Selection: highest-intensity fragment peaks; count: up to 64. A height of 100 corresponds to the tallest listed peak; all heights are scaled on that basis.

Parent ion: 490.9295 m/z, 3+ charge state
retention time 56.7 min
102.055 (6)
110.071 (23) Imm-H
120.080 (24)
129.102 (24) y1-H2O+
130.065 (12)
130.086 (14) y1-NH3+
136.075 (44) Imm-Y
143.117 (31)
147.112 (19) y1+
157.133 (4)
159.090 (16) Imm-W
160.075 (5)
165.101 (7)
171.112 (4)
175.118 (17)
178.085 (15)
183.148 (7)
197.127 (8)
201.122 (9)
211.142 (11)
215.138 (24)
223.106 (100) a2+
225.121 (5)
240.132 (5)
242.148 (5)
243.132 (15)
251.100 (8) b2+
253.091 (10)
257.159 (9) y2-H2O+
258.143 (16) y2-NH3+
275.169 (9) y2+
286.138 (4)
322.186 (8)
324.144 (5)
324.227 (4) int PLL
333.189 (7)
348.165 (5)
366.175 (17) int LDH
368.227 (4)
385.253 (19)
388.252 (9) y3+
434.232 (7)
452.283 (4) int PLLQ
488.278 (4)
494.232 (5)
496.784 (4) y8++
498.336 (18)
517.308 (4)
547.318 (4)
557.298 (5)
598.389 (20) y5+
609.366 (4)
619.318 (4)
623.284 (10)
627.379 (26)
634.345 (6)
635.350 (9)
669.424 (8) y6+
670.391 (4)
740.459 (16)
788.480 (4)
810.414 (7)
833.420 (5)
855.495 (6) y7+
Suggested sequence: SYLDHWAPLLQK [99%]
Modified residues: none | Molecular formula: C70H103N17O18 | Theoretical neutral mass: 1469.7667 Da | Precursor mass error: -0.0 ppm | Backbone bonds with an ion: 8 of 11 | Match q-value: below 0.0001 | Precursor neutral mass: 1469.767 Da | Order taken from the database: S1-Y2, L3-D4, P8-L9
Likely co-fragmented peptide: ELIELPLR (2+), giving 175.12 -> y1+, 243.13 -> b2+, 385.25 -> y3+, 498.34 -> y4+, 627.38 -> y5+, 740.46 -> y6+

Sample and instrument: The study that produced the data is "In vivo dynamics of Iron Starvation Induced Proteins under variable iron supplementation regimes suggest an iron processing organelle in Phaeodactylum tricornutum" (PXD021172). The sample comes from Phaeodactylum tricornutum. The sample: material: cells. Protease for the digest: trypsin. For these measurements the instrument was Q Exactive Plus.